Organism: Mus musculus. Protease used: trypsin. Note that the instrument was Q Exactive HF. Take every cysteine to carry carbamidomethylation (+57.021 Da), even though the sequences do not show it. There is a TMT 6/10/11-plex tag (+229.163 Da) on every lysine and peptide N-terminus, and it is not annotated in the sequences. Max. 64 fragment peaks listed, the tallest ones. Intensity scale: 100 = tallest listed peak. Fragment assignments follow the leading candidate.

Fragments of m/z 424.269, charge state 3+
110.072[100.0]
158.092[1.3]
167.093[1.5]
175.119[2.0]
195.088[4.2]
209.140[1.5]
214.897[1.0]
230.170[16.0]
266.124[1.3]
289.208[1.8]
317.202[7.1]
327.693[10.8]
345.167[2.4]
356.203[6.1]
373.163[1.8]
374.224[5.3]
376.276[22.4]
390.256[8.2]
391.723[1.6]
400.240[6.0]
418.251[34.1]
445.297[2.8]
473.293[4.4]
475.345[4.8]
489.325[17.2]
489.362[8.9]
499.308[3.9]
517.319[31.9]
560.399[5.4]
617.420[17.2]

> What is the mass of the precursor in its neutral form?
1269.785 Da, the result of (m/z minus 1.00728) times 3.

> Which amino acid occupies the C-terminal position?
Lysine (K).

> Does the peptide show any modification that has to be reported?
No, there is none to report.

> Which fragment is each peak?
110.072	H immonium
418.251	b2
517.319	b3
376.276	y1
617.420	y4
489.325	a3
230.170	cleaved tag
327.693	b4^2
489.362	y2
390.256	a2
317.202	b1
356.203	b5^2
400.240	b2-H2O
560.399	y3
195.088	HG internal
499.308	b3-H2O
289.208	a1
391.723	b6^2
167.093	HG-CO internal
266.124	HGA internal

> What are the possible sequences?
#1 STVHGALK (0.99)

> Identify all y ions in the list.
y1, y2, y3 and y4.

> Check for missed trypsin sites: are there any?
The peptide contains none.

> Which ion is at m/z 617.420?
Peak at m/z 617.420, assigned y4: the last 4 residues (GALK), charge 1+.

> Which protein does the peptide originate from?
Wolframin (Wfs1, P56695), residues 869 to 876.